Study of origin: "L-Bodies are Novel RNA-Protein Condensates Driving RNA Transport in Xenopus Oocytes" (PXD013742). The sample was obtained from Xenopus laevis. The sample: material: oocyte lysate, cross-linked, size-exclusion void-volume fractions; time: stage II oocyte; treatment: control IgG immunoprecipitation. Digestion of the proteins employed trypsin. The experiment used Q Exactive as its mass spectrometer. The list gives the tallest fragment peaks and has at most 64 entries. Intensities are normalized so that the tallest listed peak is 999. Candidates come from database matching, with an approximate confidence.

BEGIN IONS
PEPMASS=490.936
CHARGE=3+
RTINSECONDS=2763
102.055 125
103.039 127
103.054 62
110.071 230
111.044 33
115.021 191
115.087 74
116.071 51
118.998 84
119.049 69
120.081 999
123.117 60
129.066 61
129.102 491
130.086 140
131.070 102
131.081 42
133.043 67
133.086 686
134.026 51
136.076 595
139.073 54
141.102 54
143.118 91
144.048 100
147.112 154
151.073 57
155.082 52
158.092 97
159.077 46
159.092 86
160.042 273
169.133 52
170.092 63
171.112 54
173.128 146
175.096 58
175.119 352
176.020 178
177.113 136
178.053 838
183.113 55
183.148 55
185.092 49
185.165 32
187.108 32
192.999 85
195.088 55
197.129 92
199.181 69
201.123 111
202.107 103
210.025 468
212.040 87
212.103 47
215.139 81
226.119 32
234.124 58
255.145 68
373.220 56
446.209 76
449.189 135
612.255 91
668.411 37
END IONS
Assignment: KPDPVSFVLDTPR [low]
Precursor neutral mass: 1469.786 Da
Matched peaks:
| m/z | ion |
|---|---|
| 120.081 | imm(F) |
| 158.092 | y1-NH3 |
| 175.119 | y1 |
| 255.145 | y2-NH3 |
| 373.220 | y3 |